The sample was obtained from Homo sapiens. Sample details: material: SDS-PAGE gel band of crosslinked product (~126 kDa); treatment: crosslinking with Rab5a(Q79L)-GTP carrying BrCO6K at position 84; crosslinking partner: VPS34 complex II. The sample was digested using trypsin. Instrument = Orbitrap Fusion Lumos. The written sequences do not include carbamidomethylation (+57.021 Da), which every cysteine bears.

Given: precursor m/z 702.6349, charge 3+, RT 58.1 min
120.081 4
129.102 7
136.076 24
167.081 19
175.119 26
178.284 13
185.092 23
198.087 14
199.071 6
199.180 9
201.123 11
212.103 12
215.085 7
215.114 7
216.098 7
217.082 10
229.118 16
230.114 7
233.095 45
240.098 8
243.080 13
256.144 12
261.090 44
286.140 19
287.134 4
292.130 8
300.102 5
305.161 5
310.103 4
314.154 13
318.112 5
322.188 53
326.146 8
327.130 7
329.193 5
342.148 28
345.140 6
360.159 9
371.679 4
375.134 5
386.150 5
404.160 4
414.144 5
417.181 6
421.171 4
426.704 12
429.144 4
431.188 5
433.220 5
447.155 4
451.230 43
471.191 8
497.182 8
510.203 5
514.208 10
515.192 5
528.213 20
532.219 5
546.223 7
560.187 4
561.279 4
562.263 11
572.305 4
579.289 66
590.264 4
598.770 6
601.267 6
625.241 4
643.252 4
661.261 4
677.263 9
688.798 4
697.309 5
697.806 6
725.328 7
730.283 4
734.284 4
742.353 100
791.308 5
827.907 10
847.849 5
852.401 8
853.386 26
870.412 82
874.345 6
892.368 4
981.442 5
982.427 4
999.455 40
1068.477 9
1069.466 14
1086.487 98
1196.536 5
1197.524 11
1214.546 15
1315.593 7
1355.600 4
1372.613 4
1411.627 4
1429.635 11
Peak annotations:
m/z 175.119: y(1) +R
m/z 322.188: y(2) +F
m/z 451.230: y(3) +E
m/z 579.289: y(4) +Q
m/z 742.353: y(5) +Y
m/z 371.679: y(5)^2
m/z 870.412: y(6) +Q
m/z 999.455: y(7) +E
m/z 1086.487: y(8) +S
m/z 1214.546: y(9) +Q
m/z 1315.593: y(10) +T
m/z 1372.613: y(11) +G
m/z 1429.635: y(12) +G
m/z 261.090: b(2) +EM
m/z 360.159: b(3) +V
m/z 546.223: b(5) +EG
m/z 677.263: b(6) +M
m/z 734.284: b(7) +G
m/z 791.308: b(8) +G
m/z 305.161: y(2)-17
m/z 433.220: y(3)-18
m/z 561.279: y(4)-18
m/z 562.263: y(4)-17
m/z 725.328: y(5)-17
m/z 852.401: y(6)-18
m/z 853.386: y(6)-17
m/z 426.704: y(6)-18^2
m/z 981.442: y(7)-18
m/z 982.427: y(7)-17
m/z 1068.477: y(8)-18
m/z 1069.466: y(8)-17
m/z 1196.536: y(9)-18
m/z 1197.524: y(9)-17
m/z 598.770: y(9)-18^2
m/z 1355.600: y(11)-17
m/z 1411.627: y(12)-18
m/z 243.080: b(2)-18
m/z 342.148: b(3)-18
m/z 471.191: b(4)-18
m/z 528.213: b(5)-18
m/z 874.345: b(9)-18
m/z 233.095: a(2)
m/z 198.087: QS-18 internal
m/z 199.071: SE-18 internal
m/z 201.123: VE-28 internal
m/z 212.103: TQ-18 internal
m/z 216.098: QS internal
m/z 217.082: SE internal
m/z 229.118: VE internal
m/z 230.114: TQ internal
m/z 286.140: VEG internal
m/z 287.134: GTQ internal
m/z 292.130: QY internal
m/z 300.102: EGM-18 internal
m/z 318.112: EGM internal
m/z 327.130: QSE-18 internal
m/z 345.140: QSE internal
m/z 375.134: EGMG internal
m/z 417.181: MVEG internal
m/z 421.171: EQY internal
m/z 120.081: imm(F)
m/z 136.076: imm(Y)
First choice: EMVEGMGGTQSEQYQEFR 99%
Mods: none; Calculated monoisotopic mass: 2104.8830 Da; Error: -0.1 ppm; Intensity explained: 80%; Bond coverage: 15 of 17; From protein: Phosphatidylinositol 3-kinase catalytic subunit type 3 (PIK3C3, Q8NEB9); Location: 782-799; Protein's organism: Homo sapiens; Residues whose order the peaks leave open: E1-M2, E4-G5